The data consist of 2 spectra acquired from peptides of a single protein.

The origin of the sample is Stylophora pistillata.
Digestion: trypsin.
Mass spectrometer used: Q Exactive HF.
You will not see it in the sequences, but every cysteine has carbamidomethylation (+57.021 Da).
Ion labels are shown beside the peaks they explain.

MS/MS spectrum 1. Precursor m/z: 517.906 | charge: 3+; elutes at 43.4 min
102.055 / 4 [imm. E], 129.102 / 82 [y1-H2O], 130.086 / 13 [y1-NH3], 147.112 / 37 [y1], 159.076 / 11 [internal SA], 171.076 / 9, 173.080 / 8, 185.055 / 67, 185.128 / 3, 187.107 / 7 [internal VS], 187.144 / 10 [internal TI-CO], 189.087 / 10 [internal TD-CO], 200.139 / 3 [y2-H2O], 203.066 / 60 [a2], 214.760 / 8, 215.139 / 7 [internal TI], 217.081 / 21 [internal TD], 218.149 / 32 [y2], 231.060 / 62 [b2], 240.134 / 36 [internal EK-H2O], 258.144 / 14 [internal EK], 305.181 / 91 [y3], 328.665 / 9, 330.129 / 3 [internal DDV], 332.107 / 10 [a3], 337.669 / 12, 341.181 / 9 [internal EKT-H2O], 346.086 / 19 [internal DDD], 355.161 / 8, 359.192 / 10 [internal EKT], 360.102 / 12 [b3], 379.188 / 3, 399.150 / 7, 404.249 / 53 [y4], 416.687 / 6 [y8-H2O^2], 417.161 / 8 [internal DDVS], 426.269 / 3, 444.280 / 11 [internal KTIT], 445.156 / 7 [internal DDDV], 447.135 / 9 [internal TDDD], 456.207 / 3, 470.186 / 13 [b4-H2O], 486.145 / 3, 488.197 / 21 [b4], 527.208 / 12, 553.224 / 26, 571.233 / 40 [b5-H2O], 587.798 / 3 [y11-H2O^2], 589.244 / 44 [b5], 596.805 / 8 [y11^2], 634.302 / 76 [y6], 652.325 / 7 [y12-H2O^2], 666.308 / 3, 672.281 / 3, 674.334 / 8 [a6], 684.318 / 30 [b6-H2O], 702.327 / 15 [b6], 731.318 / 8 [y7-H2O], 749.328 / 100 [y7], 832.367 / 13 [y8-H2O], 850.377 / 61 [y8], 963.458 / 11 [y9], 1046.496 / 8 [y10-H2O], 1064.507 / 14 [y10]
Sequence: DDEKTITDDDVSAK [0.99]

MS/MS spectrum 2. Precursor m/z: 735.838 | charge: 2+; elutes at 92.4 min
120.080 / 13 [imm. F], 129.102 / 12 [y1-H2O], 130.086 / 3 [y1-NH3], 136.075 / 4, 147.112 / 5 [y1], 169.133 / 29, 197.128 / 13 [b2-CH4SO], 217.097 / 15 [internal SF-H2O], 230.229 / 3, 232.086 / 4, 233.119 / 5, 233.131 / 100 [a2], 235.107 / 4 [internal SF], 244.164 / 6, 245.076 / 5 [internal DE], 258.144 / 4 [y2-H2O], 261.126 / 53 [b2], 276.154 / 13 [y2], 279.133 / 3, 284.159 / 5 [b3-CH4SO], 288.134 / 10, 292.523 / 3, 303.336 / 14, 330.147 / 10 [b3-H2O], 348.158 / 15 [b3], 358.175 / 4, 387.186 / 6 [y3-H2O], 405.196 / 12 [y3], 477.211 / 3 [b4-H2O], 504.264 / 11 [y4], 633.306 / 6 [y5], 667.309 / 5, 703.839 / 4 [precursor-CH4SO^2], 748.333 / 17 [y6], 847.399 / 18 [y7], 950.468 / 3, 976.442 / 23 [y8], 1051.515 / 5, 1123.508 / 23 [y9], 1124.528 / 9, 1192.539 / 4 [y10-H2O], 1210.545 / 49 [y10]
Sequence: M[Oxidation]LSFEVDEVEEK [0.99]

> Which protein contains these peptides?
Uncharacterized protein (AWC38_SpisGene4534, A0A2B4SQ90).

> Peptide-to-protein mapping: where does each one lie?
DDEKTITDDDVSAK (33-46), MLSFEVDEVEEK (98-109).

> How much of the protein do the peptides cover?
Out of 363 residues, 26; that is 7%.